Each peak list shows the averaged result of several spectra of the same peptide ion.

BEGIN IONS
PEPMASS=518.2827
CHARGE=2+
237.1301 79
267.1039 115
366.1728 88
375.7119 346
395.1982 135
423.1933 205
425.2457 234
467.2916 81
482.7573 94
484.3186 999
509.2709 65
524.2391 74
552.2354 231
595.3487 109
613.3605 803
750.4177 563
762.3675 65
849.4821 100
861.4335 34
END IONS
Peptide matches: {"ADVHEPLVR": "99%"}
Modifications: none
Chemical formula: C45H74N14O14
Theoretical neutral mass: 1034.5509 Da
Bond coverage: 7 of 8
Order taken from the database: P6-L7
Assignments:
ion	m/z
y4+	484.3186
y5+	613.3605
y6+	750.4177
y6++	375.7119
y7+	849.4821
y7++	425.2457
y8++	482.7573
b4+	423.1933
b5+	552.2354
b7+	762.3675
b8+	861.4335
y4-NH3+	467.2916
y5-H2O+	595.3487
a4+	395.1982
a5+	524.2391
precursor-H2O++	509.2709
internal VH	237.1301
internal HE	267.1039
internal VHE	366.1728

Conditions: Sample origin: Zea mays. The data were collected using CID fragmentation.